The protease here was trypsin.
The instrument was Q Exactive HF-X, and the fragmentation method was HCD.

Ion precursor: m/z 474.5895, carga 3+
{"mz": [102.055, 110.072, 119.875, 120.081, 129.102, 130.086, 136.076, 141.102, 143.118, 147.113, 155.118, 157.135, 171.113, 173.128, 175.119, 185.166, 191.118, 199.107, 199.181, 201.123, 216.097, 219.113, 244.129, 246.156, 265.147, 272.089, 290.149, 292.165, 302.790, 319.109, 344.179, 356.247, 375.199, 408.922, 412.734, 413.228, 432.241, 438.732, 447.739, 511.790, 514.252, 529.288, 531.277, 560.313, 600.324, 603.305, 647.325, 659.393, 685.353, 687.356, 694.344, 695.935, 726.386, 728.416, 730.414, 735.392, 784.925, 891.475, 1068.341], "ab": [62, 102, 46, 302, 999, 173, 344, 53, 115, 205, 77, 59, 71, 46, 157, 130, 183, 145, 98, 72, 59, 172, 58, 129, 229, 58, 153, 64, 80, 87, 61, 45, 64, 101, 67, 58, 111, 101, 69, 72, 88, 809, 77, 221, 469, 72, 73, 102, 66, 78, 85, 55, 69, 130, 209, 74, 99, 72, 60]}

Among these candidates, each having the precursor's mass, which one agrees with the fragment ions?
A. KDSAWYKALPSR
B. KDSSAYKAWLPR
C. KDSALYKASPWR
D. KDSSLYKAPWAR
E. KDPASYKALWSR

KDSSLYKAPWAR, labeled D. Matched b and y fragment ions: 3 for A, 3 for B, 4 for C, 12 for D and 3 for E.

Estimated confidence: 99%
Fragment matches: 175.12 = y1, 246.16 = y2, 432.24 = y3, 529.29 = y4, 265.15 = y4^2+, 600.32 = y5, 728.42 = y6, 891.48 = y7, 647.33 = y11^2+, 244.13 = b2, 531.28 = b5, 694.34 = b6, 514.25 = b5-NH3, 438.73 = b8-NH3^2+, 136.08 = immonium Y